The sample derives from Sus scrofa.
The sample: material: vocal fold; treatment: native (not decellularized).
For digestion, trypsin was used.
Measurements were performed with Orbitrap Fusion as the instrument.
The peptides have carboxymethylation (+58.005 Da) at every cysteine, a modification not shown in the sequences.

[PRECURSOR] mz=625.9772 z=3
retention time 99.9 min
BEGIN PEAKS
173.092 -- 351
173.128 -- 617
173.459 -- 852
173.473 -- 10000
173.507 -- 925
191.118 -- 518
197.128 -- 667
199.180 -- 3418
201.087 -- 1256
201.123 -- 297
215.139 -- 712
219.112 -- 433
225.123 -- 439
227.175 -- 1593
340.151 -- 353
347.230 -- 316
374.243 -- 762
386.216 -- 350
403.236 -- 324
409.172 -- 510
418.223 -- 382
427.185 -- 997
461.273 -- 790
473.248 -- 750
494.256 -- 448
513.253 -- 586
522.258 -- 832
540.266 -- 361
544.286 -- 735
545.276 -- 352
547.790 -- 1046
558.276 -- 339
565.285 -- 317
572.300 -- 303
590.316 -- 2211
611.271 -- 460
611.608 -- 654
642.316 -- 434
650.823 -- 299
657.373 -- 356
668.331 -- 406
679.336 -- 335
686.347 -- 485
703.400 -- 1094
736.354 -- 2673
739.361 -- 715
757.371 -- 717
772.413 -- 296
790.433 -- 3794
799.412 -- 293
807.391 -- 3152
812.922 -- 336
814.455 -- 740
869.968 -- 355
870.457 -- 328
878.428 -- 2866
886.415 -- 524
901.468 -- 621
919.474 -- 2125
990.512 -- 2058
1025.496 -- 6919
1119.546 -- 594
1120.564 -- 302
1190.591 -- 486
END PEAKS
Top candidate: ELDSLQAEAESLENTVK
Conf.: almost certain, 99%
Modified residues: none | Calculated mass: 1874.9109 Da | Error: -0.6 ppm | Share of listed intensity explained: 29% | Backbone bonds with an ion: 10 of 16 | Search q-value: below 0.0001 | Precursor neutral mass: 1874.910 Da | Order not shown by the fragments: E1-L5, T15-K17
Fragment matches:
mz,ion
215.14,a2
225.12,b2-H2O
340.15,b3-H2O
347.23,y3
427.19,b4-H2O
461.27,y4
540.27,b5-H2O
558.28,b5
572.30,y5-H2O
590.32,y5
650.82,y12-H2O++
668.33,b6-H2O
703.40,y6
739.36,b7-H2O
757.37,b7
790.43,y7
886.42,b8
901.47,y8-H2O
919.47,y8
990.51,y9
1119.55,y10
1190.59,y11